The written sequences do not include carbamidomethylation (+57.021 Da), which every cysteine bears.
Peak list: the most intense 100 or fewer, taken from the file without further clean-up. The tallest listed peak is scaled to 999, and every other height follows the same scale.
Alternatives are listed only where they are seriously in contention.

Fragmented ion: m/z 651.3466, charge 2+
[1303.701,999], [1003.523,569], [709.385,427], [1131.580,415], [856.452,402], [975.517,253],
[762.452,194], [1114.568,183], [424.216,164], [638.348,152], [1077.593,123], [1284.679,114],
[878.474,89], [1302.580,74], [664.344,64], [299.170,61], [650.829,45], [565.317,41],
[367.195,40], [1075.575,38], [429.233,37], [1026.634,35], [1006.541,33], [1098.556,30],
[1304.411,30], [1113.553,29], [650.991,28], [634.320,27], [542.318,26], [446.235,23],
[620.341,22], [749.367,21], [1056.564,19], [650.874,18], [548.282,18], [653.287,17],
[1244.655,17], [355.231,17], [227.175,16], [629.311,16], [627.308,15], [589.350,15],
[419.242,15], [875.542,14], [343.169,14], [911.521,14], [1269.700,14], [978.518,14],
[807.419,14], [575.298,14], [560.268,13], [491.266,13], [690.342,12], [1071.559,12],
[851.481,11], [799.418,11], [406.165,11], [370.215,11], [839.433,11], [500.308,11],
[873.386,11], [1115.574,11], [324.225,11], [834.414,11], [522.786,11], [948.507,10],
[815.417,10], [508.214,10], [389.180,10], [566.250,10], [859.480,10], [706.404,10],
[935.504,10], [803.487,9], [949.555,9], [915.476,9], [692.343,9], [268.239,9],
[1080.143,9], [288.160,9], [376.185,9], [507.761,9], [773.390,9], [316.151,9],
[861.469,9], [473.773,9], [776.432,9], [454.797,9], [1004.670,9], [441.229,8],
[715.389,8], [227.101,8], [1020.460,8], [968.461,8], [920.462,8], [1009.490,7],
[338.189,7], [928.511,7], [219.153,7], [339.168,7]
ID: GLQFFAK[hydroxyisobutyryl]GYGK (0.90)
Mods: hydroxyisobutyrylation on K7 | Formula: C63H92N14O16 | Intensity explained: 45% | Backbone bonds with an ion: 9 of 10 | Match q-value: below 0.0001 | Source protein: Solute carrier family 12 member 1 (Slc12a1, P55014) | Taxon: Mus musculus | Observed mass: 1300.679 Da
Peak identities: 1003.52 is y8, 709.39 is y6, 1131.58 is y9, 856.45 is y7, 424.22 is y4, 638.35 is y5, 878.47 is b7, 664.34 is b6, 299.17 is b3, 367.20 is y3, 1098.56 is b9, 446.24 is b4, 1244.66 is y10, 575.30 is b5-H2O, 839.43 is y7-NH3, 935.50 is b8

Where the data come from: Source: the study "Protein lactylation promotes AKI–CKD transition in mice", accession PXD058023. The sample was sourced from Mus musculus. Sample conditions: material: kidney. Protease used: trypsin. Instrument of acquisition: timsTOF Pro. Note that fragments of known charge are reported as if singly charged.